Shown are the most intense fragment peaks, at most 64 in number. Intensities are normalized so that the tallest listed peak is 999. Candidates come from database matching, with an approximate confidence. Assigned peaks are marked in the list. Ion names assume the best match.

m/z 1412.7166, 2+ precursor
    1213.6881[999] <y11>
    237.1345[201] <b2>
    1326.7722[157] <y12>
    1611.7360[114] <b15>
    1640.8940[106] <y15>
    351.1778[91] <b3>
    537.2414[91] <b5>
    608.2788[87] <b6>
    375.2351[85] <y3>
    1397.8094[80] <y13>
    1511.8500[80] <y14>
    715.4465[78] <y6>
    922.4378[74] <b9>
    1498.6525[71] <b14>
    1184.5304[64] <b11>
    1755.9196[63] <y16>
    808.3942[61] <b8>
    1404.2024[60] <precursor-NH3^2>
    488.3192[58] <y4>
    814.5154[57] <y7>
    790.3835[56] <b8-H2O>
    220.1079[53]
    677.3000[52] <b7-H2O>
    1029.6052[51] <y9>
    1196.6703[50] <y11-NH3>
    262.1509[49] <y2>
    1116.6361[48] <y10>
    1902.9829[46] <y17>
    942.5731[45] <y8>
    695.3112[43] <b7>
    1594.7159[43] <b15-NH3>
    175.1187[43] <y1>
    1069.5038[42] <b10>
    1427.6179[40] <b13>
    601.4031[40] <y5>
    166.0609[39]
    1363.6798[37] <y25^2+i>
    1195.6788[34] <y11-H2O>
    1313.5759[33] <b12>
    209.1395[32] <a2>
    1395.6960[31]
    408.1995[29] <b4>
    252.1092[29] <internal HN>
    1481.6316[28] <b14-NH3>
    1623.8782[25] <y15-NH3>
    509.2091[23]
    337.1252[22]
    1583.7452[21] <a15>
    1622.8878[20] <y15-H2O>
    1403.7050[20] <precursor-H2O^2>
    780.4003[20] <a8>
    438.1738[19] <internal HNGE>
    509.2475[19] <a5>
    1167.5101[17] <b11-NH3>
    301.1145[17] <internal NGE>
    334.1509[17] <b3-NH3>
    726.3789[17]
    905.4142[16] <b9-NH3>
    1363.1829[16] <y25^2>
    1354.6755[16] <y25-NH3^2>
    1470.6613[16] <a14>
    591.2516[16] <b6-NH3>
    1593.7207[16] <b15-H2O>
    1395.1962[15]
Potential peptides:
- VHNGEASLNFDENALPSSQVNLILSR (99%)
Formula: C121H194N36O42
Theoretical neutral mass: 2823.4151 Da
Error: +1.2 ppm
Share of listed intensity explained: 95%
Backbone bonds with an ion: 25 of 25
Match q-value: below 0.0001
Protein match: Uncharacterized protein (Fjoh_3420, A5FEC9)
Organism: Flavobacterium johnsoniae
Measured neutral mass: 2823.419 Da
Order not fixed by the main ion series: none

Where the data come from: Source species: Flavobacterium johnsoniae UW101. Experimental condition: strain: UW101; extract: SDS-PAGE gel bands, trypsin digest. The digesting enzyme was trypsin. The mass spectrometer was Orbitrap Fusion Lumos.